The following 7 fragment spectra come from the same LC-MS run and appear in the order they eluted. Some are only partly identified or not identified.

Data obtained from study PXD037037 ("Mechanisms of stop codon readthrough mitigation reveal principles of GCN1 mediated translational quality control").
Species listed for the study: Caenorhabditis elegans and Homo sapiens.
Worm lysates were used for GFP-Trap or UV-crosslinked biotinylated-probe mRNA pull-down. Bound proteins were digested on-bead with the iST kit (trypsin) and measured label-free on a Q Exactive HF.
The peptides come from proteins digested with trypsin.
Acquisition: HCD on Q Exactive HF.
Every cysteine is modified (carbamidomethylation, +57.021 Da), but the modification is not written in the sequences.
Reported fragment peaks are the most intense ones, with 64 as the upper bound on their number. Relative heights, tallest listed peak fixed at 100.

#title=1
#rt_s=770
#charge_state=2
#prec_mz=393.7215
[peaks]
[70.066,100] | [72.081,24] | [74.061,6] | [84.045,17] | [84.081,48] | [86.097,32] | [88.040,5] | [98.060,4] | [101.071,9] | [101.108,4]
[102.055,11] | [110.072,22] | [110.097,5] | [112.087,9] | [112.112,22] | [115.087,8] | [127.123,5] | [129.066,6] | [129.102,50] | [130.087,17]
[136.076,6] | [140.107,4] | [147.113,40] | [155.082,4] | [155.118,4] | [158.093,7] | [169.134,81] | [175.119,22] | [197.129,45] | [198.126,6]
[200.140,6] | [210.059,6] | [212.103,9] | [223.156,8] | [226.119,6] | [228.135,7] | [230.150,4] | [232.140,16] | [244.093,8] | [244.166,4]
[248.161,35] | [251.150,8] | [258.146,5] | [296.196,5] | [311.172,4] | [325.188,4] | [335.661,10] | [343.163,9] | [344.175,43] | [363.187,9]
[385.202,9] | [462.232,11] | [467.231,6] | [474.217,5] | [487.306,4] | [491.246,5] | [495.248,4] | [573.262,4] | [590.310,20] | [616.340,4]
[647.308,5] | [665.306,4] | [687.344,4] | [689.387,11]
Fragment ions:
| m/z | ion |
|---|---|
| 147.113 | y1 +K |
| 248.161 | y2 +T |
| 363.187 | y3 +D |
| 491.246 | y4 +Q |
| 590.310 | y5 +V |
| 689.387 | y6 +V |
| 197.129 | b2 +PV |
| 296.196 | b3 +V |
| 129.102 | y1-H2O |
| 130.087 | y1-NH3 |
| 230.150 | y2-H2O |
| 474.217 | y4-NH3 |
| 169.134 | a2 |
| 200.140 | internal VQ-CO |
| 228.135 | internal VQ |
| 244.093 | internal QD |
| 343.163 | internal VQD |
| 70.066 | imm(P) |
| 72.081 | imm(V) |
| 74.061 | imm(T) |
| 84.045 | imm(Q-NH3) |
| 84.081 | imm(K-NH3) |
| 88.040 | imm(D) |
| 101.071 | imm(Q) |
| 101.108 | imm(K) |
Candidates, best first: {"PVVQDTK": "99%"}
Calculated monoisotopic mass: 785.4283 Da
Organism: Caenorhabditis elegans

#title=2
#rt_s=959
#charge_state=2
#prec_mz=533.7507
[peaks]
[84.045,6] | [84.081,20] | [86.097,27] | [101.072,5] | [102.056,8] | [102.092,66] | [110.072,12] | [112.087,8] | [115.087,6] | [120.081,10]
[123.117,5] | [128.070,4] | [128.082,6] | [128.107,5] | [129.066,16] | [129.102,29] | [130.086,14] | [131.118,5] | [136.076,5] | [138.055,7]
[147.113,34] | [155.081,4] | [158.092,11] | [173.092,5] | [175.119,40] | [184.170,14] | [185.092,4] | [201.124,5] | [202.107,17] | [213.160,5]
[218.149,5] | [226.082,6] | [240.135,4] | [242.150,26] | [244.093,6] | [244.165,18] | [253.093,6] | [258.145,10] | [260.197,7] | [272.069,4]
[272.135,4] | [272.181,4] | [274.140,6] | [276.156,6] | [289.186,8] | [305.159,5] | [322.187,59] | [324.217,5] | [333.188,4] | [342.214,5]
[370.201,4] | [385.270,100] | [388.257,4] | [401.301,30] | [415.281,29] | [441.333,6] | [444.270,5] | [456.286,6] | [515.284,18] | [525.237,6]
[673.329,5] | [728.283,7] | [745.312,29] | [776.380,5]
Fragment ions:
| m/z | ion |
|---|---|
| 175.119 | y1 +R |
| 322.187 | y2 +F |
| 272.135 | b2 +RN[+0.9840] |
| 745.312 | b6 |
| 158.092 | y1-NH3 |
| 305.159 | y2-NH3 |
| 728.283 | b6-NH3 |
| 525.237 | p-NH3²⁺ |
| 84.045 | imm(E-H2O) |
| 101.072 | imm(Q) |
| 102.056 | imm(E) |
| 112.087 | imm(R-NH3) |
| 120.081 | imm(F) |
Candidates, best first: {"RN[+0.9840]QTEDFR": "40%"}

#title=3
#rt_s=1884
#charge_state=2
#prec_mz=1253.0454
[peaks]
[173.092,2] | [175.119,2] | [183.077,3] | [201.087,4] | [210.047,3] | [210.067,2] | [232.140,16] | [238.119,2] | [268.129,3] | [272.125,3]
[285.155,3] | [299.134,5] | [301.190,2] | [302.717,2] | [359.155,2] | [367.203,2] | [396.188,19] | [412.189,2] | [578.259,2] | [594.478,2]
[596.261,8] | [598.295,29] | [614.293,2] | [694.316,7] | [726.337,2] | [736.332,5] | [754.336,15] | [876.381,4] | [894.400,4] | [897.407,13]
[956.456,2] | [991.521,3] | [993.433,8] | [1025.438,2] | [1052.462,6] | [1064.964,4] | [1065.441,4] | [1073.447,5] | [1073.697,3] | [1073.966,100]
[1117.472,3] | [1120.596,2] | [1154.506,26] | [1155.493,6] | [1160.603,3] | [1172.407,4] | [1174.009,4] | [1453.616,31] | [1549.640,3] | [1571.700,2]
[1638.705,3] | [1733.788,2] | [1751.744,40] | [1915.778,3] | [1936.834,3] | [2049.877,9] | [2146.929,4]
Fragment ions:
| m/z | ion |
|---|---|
| 175.119 | y1 +R |
| 232.140 | y2 +G |
| 598.295 | y6 |
| 897.407 | y9 +P[+15.9949]GE |
| 1154.506 | y12 +P[+15.9949]GS |
| 1453.616 | y15 +P[+15.9949]GE |
| 1638.705 | y17 +GQ |
| 1751.744 | y18 +P[+15.9949] |
| 876.381 | y18²⁺ |
| 1936.834 | y20 +GQ |
| 2049.877 | y21 +P[+15.9949] |
| 1025.438 | y21²⁺ |
| 2146.929 | y22 +P |
| 1073.966 | y22²⁺ |
| 1117.472 | y23²⁺ +S |
| 1174.009 | y24²⁺ +P[+15.9949] |
| 272.125 | b3 +SAP[+15.9949] |
| 359.155 | b4 +S |
| 754.336 | b8 |
| 1052.462 | b11 +P[+15.9949]GQ |
| 1064.964 | y22-H2O²⁺ |
| 736.332 | b8-H2O |
| 726.337 | a8 |
| 173.092 | internal P[+15.9949]S-CO |
| 183.077 | internal P[+15.9949]S-H2O |
| 201.087 | internal P[+15.9949]S |
| 268.129 | internal PP[+15.9949]G |
| 299.134 | internal P[+15.9949]GQ |
| 396.188 | internal PP[+15.9949]GQ |
Candidates, best first: {"SAP[+15.9949]SPP[+15.9949]GQP[+15.9949]GQP[+15.9949]GEP[+15.9949]GSP[+15.9949]GEPGPDGR": "70%"}

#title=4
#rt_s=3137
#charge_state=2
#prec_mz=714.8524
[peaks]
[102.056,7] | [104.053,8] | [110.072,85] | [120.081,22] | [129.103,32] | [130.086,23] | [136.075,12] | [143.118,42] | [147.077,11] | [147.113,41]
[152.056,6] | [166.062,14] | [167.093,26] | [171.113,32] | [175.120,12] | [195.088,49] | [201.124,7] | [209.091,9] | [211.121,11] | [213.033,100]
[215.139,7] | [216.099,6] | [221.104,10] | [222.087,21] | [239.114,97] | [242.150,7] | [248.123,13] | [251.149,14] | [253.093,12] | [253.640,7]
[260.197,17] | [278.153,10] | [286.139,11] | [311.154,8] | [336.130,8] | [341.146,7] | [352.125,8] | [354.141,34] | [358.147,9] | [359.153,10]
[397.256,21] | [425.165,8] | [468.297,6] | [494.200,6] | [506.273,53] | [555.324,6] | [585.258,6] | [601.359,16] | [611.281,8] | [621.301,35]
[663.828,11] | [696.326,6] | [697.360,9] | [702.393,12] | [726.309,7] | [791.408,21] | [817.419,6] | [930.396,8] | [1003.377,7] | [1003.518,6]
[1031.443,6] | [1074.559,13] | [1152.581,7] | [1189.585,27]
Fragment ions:
| m/z | ion |
|---|---|
| 147.113 | y1 +K |
| 260.197 | y2 +L |
| 397.256 | y3 +H |
| 468.297 | y4 +A |
| 555.324 | y5 +S |
| 702.393 | y6 +F |
| 817.419 | y7 +D |
| 1003.518 | y9 +SV |
| 1074.559 | y10 +A |
| 1189.585 | y11 +D |
| 663.828 | y12²⁺ +H |
| 239.114 | b2 +TH |
| 354.141 | b3 +D |
| 611.281 | b6 +ASV |
| 726.309 | b7 +D |
| 1031.443 | b10 +FSA |
| 129.103 | y1-H2O |
| 130.086 | y1-NH3 |
| 221.104 | b2-H2O |
| 336.130 | b3-H2O |
| 494.200 | b5-H2O |
| 211.121 | a2 |
| 251.149 | internal HL |
| 253.093 | internal HD |
| 110.072 | imm(H) |
| 120.081 | imm(F) |
Candidates, best first: {"THDASVDFSAHLK at M+1": "99%"}
Calculated monoisotopic mass: 1426.6841 Da
Organism: Caenorhabditis elegans

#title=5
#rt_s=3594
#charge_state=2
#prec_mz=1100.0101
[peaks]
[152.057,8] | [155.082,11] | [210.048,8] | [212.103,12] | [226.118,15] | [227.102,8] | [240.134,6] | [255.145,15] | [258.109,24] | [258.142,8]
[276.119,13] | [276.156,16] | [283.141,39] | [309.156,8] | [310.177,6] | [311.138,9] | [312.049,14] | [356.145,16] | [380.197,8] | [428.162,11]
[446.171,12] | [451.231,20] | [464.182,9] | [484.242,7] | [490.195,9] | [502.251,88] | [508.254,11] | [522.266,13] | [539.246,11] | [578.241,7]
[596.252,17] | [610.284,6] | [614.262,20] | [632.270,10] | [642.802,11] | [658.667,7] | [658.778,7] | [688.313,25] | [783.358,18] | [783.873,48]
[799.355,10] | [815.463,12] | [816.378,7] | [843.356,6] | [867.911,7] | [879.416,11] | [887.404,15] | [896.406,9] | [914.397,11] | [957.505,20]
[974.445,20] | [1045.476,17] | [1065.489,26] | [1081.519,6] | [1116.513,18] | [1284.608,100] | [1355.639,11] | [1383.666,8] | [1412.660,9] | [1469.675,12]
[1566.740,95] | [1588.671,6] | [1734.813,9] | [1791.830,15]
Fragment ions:
| m/z | ion |
|---|---|
| 276.156 | y2 +EK |
| 502.251 | y4 +PE |
| 688.313 | y6 +GE |
| 816.378 | y7 +Q |
| 887.404 | y8 +A |
| 974.445 | y9 +S |
| 1045.476 | y10 +A |
| 1116.513 | y11 +A |
| 1284.608 | y13 +PA |
| 642.802 | y13²⁺ |
| 1355.639 | y14 +A |
| 1412.660 | y15 +G |
| 1469.675 | y16 +G |
| 1566.740 | y17 +P |
| 783.873 | y17²⁺ |
| 1734.813 | y19 +PA |
| 867.911 | y19²⁺ |
| 1791.830 | y20 +G |
| 276.119 | b3 +SST |
| 464.182 | b5 +MG |
| 632.270 | b7 +PA |
| 843.356 | b10 +PGG |
| 914.397 | b11 +A |
| 258.142 | y2-H2O |
| 484.242 | y4-H2O |
| 799.355 | y7-NH3 |
| 258.109 | b3-H2O |
| 446.171 | b5-H2O |
| 614.262 | b7-H2O |
| 896.406 | b11-H2O |
| 155.082 | internal GP |
| 212.103 | internal PGG |
| 226.118 | internal GPA |
| 227.102 | internal EP |
| 240.134 | internal APA |
| 283.141 | internal APGG |
| 356.145 | internal EPE |
| 451.231 | internal PAPGGA |
Candidates, best first: {"SSTMGPAPGGAPAAASAQGEPEEK at M+1": "99%"}
Calculated monoisotopic mass: 2196.9957 Da
Organism: Caenorhabditis elegans

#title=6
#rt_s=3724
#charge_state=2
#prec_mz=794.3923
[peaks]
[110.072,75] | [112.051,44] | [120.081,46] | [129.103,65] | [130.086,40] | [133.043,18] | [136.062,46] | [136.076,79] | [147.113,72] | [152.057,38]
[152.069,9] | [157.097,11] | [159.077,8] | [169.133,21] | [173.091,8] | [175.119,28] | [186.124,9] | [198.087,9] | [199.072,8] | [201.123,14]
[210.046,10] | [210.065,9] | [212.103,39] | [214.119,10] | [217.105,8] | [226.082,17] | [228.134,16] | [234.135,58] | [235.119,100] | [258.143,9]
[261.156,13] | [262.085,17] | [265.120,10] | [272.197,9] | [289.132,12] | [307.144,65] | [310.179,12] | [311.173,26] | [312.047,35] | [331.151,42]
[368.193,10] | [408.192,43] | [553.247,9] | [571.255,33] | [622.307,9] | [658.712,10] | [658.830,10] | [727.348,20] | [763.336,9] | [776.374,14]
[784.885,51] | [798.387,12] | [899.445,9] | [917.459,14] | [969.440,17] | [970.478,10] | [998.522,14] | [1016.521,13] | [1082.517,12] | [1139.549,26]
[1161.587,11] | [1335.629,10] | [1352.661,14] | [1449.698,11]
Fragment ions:
| m/z | ion |
|---|---|
| 147.113 | y1 +K |
| 307.144 | y2 +C |
| 408.192 | y3 +T |
| 571.255 | y4 +Y |
| 727.348 | y6 +GV |
| 798.387 | y7 +A |
| 969.440 | y9 +GN |
| 1082.517 | y10 +L |
| 1139.549 | y11 +G |
| 1352.661 | y13 +NV |
| 1449.698 | y14 +P |
| 235.119 | b2 +HP |
| 917.459 | b10 |
| 1016.521 | b11 +V |
| 129.103 | y1-H2O |
| 130.086 | y1-NH3 |
| 289.132 | y2-H2O |
| 553.247 | y4-H2O |
| 1335.629 | y13-NH3 |
| 217.105 | b2-H2O |
| 331.151 | b3-H2O |
| 899.445 | b10-H2O |
| 998.522 | b11-H2O |
| 1161.587 | b12-H2O |
| 784.885 | p-H2O²⁺ |
| 157.097 | internal VG |
| 186.124 | internal NV-CO |
| 212.103 | internal PN |
| 214.119 | internal NV |
| 228.134 | internal GLG |
| 262.085 | internal TC |
| 265.120 | internal YT |
| 311.173 | internal PNV |
| 368.193 | internal PNVG |
| 110.072 | imm(H) |
| 133.043 | imm(C(cam)) |
| 136.076 | imm(Y) |
Candidates, best first: {"HPNVGLGNAGVYTCK at M+1": "99%"}
Calculated monoisotopic mass: 1585.7671 Da
Organism: Caenorhabditis elegans

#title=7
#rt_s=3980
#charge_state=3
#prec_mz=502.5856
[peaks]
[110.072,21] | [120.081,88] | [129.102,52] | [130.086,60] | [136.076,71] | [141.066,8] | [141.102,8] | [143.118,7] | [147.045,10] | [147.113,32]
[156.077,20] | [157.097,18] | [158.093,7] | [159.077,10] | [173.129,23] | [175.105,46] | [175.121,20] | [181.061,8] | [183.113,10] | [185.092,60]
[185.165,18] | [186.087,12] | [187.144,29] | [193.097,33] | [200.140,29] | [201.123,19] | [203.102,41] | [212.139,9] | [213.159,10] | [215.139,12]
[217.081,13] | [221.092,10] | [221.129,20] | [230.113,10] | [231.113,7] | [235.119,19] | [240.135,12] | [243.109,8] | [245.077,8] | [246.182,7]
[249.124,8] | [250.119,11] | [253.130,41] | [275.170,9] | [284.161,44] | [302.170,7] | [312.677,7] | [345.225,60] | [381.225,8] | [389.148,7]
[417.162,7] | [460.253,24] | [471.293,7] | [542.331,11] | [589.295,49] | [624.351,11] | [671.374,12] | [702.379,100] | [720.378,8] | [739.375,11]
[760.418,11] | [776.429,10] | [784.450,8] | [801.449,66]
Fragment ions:
| m/z | ion |
|---|---|
| 156.077 | y1 +H |
| 253.130 | y2 +P |
| 381.225 | y3 +K |
| 624.351 | y6 +GSV |
| 312.677 | y6²⁺ |
| 739.375 | y7 +D |
| 249.124 | b2 +FT |
| 235.119 | y2-H2O |
| 231.113 | b2-H2O |
| 221.129 | a2 |
| 110.072 | imm(H) |
| 120.081 | imm(F) |
| 136.076 | imm(Y) |
Candidates, best first: {"FTQNYLDGSVKPH": "90%"}
Calculated monoisotopic mass: 1504.7310 Da
Organism: Caenorhabditis elegans